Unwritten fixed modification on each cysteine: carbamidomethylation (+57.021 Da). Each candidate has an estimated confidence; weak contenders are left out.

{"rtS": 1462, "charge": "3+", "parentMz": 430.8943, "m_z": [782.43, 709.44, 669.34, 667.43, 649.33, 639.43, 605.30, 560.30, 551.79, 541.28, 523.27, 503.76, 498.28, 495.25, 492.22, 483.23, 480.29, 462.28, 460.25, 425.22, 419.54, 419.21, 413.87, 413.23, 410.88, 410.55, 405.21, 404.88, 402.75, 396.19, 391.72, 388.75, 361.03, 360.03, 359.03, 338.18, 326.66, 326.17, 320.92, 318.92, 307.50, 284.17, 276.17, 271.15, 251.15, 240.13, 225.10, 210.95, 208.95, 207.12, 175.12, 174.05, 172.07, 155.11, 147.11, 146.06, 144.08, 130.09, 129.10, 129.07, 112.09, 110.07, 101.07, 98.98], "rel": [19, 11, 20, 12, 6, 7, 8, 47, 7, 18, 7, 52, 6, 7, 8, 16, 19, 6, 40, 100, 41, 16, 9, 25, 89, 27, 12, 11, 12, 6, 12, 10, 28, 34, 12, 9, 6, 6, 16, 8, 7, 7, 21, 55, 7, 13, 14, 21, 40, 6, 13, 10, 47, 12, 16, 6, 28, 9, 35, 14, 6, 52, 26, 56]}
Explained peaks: 425.22 p-NH3 3+ | 503.76 y8 2+ | 110.07 imm(H) | 172.07 b1 | 560.30 y9 2+ | 460.25 y7 2+ | 144.08 a1 | 101.07 imm(Q) | 413.23 y3 | 276.17 y2 | 669.34 y5 | 782.43 y6 | 541.28 y4 | 225.10 SH internal | 175.12 y1 | 391.72 y6 2+ | 338.18 LSH internal | 605.30 b5-NH3 | 492.22 b4-NH3 | 251.15 HL internal | 551.79 y9-NH3 2+ | 523.27 y4-H2O | 207.12 y3 2+ | 112.09 imm(R-NH3) | 326.17 y5-H2O 2+ | 326.66 y5-NH3 2+
Assignment: [Carbamyl]-QLSHLQQHTR [0.99]
Precursor error: +1.7 ppm
Intensity explained: 46%
Neutral mass: 1289.661 Da
Order not shown by the fragments: none

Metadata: The analysed material came from Homo sapiens. The sample: strain: U2OS; extract: His10-SUMO-2 conjugate purification (denaturing). Enzyme used for proteolysis: trypsin. Which fragmentation method? HCD.